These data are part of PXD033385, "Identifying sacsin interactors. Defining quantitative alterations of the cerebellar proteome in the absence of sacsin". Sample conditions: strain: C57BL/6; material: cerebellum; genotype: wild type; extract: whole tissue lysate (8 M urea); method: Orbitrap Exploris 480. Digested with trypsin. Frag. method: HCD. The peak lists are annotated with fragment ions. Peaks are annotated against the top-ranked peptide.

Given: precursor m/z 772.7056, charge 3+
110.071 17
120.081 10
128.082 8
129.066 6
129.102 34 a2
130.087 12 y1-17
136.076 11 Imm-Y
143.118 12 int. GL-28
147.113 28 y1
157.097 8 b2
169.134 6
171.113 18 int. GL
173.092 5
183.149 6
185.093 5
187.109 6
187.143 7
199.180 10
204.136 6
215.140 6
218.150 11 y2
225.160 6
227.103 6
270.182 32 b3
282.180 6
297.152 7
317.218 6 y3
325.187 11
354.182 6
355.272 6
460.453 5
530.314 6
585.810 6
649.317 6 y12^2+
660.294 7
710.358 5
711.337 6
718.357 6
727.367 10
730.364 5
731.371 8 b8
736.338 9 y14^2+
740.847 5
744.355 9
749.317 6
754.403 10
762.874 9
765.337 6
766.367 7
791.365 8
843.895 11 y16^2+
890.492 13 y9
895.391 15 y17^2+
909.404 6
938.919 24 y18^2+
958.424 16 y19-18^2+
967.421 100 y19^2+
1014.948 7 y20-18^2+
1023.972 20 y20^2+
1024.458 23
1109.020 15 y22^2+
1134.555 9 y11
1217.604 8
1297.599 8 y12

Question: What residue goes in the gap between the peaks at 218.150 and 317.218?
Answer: A residue mass of 99.068, that of valine (V), matches the observed gap of 99.068.

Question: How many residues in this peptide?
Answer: The peptide is 23 residues long.

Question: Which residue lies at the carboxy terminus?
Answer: The residue is lysine (K).

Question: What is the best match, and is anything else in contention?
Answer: VGLIGSCTNSSYEDMGRSAAVAK
Conf.: high